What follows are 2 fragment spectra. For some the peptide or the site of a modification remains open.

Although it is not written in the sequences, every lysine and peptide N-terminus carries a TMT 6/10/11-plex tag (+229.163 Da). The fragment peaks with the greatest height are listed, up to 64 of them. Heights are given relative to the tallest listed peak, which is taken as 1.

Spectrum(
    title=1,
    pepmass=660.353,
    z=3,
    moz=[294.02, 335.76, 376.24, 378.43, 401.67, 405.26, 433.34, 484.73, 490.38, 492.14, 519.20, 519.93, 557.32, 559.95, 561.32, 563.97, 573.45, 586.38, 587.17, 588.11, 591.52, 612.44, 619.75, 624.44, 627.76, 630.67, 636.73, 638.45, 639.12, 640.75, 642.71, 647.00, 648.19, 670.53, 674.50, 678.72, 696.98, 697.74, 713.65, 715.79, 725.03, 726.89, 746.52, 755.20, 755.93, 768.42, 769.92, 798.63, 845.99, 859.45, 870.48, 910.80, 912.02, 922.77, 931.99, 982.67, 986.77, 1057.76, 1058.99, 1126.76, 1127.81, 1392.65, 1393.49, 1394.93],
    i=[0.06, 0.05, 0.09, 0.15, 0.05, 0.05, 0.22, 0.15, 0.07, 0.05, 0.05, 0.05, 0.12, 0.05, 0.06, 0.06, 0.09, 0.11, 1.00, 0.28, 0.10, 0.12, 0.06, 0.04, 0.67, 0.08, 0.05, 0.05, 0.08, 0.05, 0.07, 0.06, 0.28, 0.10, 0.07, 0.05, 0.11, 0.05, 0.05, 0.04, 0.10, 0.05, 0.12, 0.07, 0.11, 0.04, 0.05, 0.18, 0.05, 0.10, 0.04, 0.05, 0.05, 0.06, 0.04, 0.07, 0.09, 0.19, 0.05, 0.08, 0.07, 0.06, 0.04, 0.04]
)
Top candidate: ANAALQSTAS(+79.97)PAPGGK
Reliability: low
Lower-ranked matches: ANAALQS(+79.97)TASPAPGGK (very low); ANAALQST(+79.97)ASPAPGGK (very low)
Same sequence; the site is what is uncertain.
Ion assignments, taking the likeliest candidate: 376.24: y1 | 378.43: y6^2 | 433.34: y2 | 484.73: b8-18^2 | 490.38: y3 | 557.32: b4 | 563.97: b10-98^2 | 587.17: y4 | 588.11: y4 isotope | 591.52: y10^2 | 612.44: b11-98^2 | 627.76: p-98^3 | 648.19: b12-98^2 | 670.53: b5 | 725.03: b14-98^2 | 798.63: b6 | 986.77: b8 | 1057.76: b9 | 1126.76: b10-98 | 1392.65: b12 | 1393.49: b12 isotope

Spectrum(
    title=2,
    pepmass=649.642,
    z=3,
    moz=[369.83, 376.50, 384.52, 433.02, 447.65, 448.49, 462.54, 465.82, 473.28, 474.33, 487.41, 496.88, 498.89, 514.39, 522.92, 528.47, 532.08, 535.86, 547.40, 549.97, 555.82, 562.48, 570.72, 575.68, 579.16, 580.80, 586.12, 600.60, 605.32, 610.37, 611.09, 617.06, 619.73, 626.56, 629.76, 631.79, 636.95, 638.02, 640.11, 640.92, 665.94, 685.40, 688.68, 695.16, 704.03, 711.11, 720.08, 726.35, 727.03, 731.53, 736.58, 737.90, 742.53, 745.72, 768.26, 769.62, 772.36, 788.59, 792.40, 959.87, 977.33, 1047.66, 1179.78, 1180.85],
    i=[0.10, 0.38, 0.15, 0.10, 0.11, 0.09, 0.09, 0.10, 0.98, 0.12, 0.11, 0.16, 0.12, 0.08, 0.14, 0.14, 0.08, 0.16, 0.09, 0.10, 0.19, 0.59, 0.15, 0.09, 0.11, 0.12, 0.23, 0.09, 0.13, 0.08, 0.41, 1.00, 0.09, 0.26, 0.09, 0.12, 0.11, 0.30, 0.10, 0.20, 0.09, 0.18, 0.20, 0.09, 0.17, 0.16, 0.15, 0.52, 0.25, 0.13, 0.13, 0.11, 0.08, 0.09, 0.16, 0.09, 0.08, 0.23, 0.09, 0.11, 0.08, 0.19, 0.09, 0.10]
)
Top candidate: DLQGT(+79.97)PGSNNT(+79.97)PK
Reliability: low
Lower-ranked matches: DLQGT(+79.97)PGS(+79.97)NNTPK (very low); DLQGTPGS(+79.97)NNT(+79.97)PK (very low)
Same sequence; the site is what is uncertain.
Ion assignments, taking the likeliest candidate: 376.50: y1 | 473.28: y2 | 474.33: y2 isotope | 562.48: y8^2 | 586.12: b3 | 617.06: p-98^3 | 638.02: b10-18^2 | 726.35: b5-98 | 768.26: y4

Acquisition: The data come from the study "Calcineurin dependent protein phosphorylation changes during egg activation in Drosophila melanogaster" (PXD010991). The sample is from Drosophila melanogaster. The study examines how the calcium-activated phosphatase calcineurin regulates protein phosphorylation and abundance during egg stimulation in Drosophila. Mature oocytes and activated unfertilized eggs from control females and from females with germline calcineurin perturbation (CanB2 knockdown or constitutively active CnA) were compared by TMT10plex-labelled global proteomics and TiO2-enriched phosphoproteomics. Peptides were produced with trypsin as the protease. MS used: Orbitrap Fusion. The fragment scans are low resolution (about ±0.5 m/z).